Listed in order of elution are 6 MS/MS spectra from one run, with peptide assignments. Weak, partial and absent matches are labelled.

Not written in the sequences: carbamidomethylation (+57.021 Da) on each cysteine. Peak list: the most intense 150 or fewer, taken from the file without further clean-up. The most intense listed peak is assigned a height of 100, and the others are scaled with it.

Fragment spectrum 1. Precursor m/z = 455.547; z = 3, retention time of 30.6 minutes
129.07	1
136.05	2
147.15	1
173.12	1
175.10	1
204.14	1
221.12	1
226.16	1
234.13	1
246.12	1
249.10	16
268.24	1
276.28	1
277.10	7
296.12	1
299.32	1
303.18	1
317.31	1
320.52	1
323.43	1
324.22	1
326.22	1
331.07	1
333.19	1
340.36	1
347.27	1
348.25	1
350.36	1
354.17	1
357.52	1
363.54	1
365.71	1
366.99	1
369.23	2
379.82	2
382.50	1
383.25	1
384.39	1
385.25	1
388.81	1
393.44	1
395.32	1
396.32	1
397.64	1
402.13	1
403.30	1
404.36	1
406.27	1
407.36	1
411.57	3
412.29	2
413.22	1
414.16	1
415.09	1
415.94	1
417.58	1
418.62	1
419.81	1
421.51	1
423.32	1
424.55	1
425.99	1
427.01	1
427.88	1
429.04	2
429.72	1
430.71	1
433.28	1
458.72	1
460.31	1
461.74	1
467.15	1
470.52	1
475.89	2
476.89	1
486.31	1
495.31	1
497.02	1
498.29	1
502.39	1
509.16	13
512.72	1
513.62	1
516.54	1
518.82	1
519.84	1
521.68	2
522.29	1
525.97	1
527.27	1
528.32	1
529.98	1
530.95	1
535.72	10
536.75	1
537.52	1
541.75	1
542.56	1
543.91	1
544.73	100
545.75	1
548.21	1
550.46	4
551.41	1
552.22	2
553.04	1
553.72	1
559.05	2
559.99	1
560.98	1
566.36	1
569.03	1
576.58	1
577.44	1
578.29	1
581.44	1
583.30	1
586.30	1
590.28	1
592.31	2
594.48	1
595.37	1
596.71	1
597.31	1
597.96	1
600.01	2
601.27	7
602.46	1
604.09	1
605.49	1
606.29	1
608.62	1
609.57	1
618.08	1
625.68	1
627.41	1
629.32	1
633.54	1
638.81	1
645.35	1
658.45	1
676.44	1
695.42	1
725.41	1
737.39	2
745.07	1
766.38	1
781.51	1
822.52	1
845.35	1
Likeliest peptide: YLATAST[+27.9949]MDHAR (prob. 0.60); or YLATAS[+27.9949]TMDHAR (prob. 0.20)
Peak annotations for the first candidate:
249.10,a(2)
277.10,b(2)
379.82,y(6)²⁺
509.16,y(9)²⁺
535.72,y(10)-H2O²⁺
544.73,y(10)²⁺
601.27,y(11)²⁺

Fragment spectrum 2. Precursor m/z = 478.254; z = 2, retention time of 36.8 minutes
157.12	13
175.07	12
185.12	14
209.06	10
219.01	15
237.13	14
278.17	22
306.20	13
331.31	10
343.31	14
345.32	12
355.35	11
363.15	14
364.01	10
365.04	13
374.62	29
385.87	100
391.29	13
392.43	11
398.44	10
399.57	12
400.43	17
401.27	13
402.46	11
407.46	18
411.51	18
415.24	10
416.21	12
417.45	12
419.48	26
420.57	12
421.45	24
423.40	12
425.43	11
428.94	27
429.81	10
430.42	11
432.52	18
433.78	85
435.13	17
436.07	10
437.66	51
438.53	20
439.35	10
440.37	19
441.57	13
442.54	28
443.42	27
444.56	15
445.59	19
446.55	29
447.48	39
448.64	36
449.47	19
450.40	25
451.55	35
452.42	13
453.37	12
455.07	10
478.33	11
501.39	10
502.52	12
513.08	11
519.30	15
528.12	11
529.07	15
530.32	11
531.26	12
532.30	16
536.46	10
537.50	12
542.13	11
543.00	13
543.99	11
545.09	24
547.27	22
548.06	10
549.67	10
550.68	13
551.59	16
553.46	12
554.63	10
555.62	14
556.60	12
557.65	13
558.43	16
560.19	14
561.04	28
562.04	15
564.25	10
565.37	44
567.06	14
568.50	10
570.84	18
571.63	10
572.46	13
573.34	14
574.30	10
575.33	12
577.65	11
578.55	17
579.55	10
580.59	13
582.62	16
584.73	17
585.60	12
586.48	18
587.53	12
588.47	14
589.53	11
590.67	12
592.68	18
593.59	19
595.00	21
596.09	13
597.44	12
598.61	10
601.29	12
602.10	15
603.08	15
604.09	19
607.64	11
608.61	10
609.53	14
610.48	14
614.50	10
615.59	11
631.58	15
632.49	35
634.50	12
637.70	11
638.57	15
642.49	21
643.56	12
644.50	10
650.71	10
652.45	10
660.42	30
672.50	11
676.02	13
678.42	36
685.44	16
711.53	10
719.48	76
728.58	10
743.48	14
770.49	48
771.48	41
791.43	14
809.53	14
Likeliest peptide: [+27.9949]-AHSIQIMK (prob. 0.85)
Peak annotations:
237.13,b(2)
278.17,y(2)
306.20,b(3)-H2O
391.29,y(3)
519.30,y(4)
565.37,b(5)
632.49,y(5)
660.42,b(6)-H2O
678.42,b(6)
719.48,y(6)
791.43,b(7)-H2O
809.53,b(7)

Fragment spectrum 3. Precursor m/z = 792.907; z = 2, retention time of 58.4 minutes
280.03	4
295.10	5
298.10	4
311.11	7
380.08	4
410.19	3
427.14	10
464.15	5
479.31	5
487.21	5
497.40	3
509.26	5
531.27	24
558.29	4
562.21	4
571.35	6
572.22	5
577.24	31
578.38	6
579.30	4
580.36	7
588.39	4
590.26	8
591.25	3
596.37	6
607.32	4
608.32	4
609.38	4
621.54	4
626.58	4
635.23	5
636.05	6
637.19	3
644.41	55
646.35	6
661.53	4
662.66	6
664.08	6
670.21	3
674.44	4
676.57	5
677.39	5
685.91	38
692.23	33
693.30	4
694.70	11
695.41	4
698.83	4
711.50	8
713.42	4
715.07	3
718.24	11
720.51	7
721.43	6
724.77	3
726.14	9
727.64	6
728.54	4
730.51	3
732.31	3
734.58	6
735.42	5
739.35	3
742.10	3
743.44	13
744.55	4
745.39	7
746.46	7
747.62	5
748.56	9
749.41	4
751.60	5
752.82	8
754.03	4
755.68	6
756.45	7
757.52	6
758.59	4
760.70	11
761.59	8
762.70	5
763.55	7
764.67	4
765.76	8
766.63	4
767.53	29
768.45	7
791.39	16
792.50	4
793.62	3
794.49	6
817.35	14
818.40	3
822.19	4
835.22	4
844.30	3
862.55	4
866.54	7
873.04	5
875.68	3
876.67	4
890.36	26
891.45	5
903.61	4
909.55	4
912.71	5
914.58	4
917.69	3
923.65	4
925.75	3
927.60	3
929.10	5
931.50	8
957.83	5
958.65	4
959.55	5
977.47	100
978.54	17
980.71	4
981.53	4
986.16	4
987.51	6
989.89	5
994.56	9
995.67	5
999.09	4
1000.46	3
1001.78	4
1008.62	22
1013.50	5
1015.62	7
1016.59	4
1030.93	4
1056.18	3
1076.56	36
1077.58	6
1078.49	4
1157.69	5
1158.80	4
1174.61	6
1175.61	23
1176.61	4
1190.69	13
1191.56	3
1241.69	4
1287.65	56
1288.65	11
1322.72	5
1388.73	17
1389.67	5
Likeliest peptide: VPTPNVSVVDLT[+27.9949]CR (prob. 0.85)
Peak annotations:
298.10,b(3)
464.15,y(3)
509.26,b(5)
577.24,y(4)
578.38,y(4) M+1
580.36,a(6)
590.26,b(6)-H2O
608.32,b(6)
644.41,y(11)²⁺
677.39,b(7)-H2O
685.91,y(12)-H2O²⁺
692.23,y(5)
693.30,y(5) M+1
695.41,b(7)
743.44,y(13)²⁺
890.36,y(7)
891.45,y(7) M+1
977.47,y(8)
978.54,y(8) M+1
1008.62,b(10)
1076.56,y(9)
1077.58,y(9) M+1
1190.69,y(10)
1191.56,y(10) M+1
1287.65,y(11)
1288.65,y(11) M+1
1388.73,y(12)
1389.67,y(12) M+1

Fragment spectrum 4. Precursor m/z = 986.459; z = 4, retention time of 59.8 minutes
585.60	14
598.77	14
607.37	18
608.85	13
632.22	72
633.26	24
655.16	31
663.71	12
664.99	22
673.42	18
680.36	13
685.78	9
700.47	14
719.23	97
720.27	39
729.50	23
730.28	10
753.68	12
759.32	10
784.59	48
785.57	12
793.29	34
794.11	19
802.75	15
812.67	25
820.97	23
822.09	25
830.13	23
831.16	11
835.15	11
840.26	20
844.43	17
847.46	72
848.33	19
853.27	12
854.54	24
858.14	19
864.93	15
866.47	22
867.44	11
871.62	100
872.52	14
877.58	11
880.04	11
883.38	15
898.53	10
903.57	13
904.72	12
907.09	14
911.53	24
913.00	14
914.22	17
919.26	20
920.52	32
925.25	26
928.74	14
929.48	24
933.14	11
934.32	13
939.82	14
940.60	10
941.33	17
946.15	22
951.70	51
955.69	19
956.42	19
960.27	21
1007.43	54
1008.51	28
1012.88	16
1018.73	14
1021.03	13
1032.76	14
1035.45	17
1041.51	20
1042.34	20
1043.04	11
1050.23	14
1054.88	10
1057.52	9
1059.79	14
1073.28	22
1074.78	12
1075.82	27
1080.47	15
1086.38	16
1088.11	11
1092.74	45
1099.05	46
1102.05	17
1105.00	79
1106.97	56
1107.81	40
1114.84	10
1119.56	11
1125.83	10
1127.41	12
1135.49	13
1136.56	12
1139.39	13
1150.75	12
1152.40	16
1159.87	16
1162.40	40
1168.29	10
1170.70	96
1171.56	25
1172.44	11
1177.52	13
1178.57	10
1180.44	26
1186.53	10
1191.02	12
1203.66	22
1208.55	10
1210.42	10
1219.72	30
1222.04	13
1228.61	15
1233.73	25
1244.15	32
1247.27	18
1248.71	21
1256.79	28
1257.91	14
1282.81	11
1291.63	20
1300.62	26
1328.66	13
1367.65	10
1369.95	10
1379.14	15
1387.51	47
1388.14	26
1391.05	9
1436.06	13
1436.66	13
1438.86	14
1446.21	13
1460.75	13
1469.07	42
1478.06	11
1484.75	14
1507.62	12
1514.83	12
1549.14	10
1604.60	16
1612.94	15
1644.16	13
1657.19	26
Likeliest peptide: EQPRPHVSVNSLLQGVDANGLQNGS[+27.9949]M[+15.9949]YCQSPECAR (prob. 0.80)
Peak annotations:
632.22,y(5)
633.26,y(5) M+1
719.23,y(6)
720.27,y(6) M+1
844.43,b(7)
847.46,y(7)
848.33,y(7) M+1
871.62,b(16)²⁺
951.70,y(16)²⁺
1007.43,y(8)
1050.23,b(20)²⁺
1106.97,b(21)²⁺
1170.70,b(22)²⁺ or y(9)
1387.51,b(26)²⁺
1469.07,b(27)²⁺
1612.94,b(29)²⁺

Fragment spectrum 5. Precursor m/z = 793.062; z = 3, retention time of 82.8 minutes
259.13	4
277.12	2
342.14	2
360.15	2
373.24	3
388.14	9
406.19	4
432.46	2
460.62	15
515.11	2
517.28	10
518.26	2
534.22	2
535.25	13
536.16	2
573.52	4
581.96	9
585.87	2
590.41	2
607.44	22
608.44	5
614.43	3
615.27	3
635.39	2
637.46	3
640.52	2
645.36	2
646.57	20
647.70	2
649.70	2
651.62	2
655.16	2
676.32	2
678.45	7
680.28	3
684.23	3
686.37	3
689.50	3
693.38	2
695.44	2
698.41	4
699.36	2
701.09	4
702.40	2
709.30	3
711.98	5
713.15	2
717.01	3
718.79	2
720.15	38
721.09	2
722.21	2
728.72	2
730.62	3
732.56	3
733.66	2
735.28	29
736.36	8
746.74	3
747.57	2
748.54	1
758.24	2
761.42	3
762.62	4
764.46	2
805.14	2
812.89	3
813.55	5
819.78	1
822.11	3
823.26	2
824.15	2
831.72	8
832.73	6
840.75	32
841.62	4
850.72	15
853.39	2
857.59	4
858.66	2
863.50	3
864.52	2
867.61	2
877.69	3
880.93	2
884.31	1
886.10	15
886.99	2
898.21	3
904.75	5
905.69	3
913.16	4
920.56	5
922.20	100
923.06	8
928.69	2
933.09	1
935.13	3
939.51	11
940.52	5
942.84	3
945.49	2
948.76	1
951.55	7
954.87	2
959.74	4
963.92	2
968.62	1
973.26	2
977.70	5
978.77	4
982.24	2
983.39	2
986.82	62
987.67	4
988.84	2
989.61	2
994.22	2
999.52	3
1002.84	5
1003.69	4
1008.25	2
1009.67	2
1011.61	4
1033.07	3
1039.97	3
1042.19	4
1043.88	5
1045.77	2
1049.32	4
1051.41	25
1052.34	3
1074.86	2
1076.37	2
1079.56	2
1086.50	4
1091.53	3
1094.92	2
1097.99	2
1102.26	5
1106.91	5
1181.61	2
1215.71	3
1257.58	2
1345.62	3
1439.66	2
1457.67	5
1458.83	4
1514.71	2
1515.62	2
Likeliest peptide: [+27.9949]-FTEEYQLFEELGKGAFSVVR (prob. 0.80); or FT[+27.9949]EEYQLFEELGKGAFSVVR (prob. 0.10)
Peak annotations for the first candidate:
259.13,b(2)-H2O
277.12,b(2)
373.24,y(3)
388.14,b(3)-H2O
406.19,b(3)
517.28,b(4)-H2O or y(10)²⁺
535.25,b(4)
536.16,b(4) M+1
581.96,y(11)²⁺
607.44,y(5)
608.44,y(5) M+1
646.57,y(12)²⁺
678.45,y(6)
680.28,b(5)-H2O
698.41,b(5)
699.36,b(5) M+1
720.15,y(13)²⁺
840.75,y(15)²⁺
850.72,b(14)²⁺
863.50,y(8)
886.10,b(15)²⁺
920.56,y(9)
922.20,y(16)²⁺
939.51,b(7)
940.52,b(7) M+1
986.82,y(17)²⁺
1051.41,y(18)²⁺
1086.50,b(8)
1215.71,b(9)
1457.67,b(11)
1458.83,b(11) M+1

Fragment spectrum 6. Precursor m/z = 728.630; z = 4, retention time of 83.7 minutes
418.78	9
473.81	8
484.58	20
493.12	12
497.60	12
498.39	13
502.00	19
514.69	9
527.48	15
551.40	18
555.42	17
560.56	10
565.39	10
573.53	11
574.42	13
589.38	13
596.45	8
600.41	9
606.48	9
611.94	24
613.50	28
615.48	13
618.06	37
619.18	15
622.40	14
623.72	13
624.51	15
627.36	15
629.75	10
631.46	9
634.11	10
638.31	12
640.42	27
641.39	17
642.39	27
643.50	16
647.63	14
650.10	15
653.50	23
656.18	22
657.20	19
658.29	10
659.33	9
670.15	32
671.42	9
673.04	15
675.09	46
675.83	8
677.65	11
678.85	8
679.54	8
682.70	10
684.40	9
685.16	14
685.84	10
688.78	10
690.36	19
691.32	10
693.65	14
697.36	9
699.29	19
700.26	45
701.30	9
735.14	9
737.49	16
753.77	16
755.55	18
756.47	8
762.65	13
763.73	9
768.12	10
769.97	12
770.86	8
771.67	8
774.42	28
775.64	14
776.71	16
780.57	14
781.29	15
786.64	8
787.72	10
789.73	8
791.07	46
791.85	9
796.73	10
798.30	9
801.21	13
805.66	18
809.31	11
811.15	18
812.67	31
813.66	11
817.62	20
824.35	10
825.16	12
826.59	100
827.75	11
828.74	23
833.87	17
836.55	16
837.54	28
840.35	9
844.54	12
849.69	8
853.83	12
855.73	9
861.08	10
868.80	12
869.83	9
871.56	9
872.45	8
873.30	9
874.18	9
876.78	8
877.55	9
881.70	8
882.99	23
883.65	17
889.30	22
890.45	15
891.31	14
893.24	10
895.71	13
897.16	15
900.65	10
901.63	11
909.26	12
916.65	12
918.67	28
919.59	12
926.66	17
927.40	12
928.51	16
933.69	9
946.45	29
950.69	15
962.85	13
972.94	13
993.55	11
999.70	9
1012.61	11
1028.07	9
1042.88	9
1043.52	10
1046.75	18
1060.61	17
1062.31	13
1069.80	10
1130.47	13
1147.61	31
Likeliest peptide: [+27.9949]-KQEIIKVTEQLIEAISNGDFESYTK (prob. 0.65); or K[+27.9949]QEIIKVTEQLIEAISNGDFESYTK (prob. 0.05)
Peak annotations for the first candidate:
498.39,y(4)
618.06,b(16)³⁺
627.36,y(5)
640.42,b(5)
670.15,b(11)²⁺
675.09,b(18)³⁺
774.42,y(6)
791.07,b(13)²⁺
826.59,b(14)²⁺
946.45,y(8)
1147.61,y(10)

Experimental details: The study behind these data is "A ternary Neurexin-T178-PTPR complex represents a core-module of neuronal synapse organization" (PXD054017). Species in the dataset: Mus musculus and Rattus norvegicus. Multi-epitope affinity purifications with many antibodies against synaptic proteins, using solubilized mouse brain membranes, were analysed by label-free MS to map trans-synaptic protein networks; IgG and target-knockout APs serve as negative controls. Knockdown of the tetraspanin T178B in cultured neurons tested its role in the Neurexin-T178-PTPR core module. The sample: material: brain membrane fraction; treatment: affinity purification with anti-GBRG2; method: Orbitrap Elite, CID top10. enzyme=trypsin. MS2 resolution: low (0.5 m/z tolerance).